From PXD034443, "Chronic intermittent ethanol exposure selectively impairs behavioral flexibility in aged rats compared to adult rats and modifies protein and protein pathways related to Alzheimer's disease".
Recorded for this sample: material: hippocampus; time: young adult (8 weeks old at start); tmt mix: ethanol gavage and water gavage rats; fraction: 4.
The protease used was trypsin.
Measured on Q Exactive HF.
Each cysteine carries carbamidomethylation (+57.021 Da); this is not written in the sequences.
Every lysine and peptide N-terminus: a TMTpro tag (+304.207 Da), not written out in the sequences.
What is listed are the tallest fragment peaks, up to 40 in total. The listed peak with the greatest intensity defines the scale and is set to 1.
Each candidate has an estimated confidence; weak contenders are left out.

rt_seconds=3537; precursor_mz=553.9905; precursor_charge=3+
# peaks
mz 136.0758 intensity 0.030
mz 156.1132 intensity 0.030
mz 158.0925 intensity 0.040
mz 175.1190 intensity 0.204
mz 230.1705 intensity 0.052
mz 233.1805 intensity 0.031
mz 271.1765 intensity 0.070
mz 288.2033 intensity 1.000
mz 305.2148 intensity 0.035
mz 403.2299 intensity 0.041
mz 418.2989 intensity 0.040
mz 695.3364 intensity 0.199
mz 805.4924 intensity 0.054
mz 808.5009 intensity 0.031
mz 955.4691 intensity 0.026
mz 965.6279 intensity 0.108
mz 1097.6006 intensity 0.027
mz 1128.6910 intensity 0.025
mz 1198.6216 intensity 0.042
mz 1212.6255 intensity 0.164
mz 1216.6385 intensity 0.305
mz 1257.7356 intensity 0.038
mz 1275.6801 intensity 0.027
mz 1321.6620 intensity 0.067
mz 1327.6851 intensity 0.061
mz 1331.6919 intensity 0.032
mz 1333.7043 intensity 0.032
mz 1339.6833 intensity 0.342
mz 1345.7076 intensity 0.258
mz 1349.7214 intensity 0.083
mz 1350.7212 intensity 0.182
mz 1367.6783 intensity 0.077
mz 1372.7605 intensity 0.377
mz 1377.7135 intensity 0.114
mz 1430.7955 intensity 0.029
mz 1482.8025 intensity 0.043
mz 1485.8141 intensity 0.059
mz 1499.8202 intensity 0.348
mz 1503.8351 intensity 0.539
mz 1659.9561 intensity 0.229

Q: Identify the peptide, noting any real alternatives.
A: LKDYEDLR (very high)

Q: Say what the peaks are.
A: imm(Y) at 136.08; y1-NH3 at 158.09; y1 at 175.12; y2-NH3 at 271.18; y2 at 288.20; intact tag at 305.21; y3 at 403.23; b1 at 418.30; y5 at 695.34; b3 at 965.63; b4 at 1128.69; b5 at 1257.74; b6 at 1372.76; precursor at 1659.96

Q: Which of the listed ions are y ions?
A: y1, y2, y3 and y5.

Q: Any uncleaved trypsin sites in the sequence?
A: Cleavage was missed after K2, for a total of 1.

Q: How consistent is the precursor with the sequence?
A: The computed m/z is 553.9902; the error is therefore +0.5 ppm.

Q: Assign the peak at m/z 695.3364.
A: The peak at m/z 695.3364 is the ion y5, which here means the last 5 residues (YEDLR), charge 1+.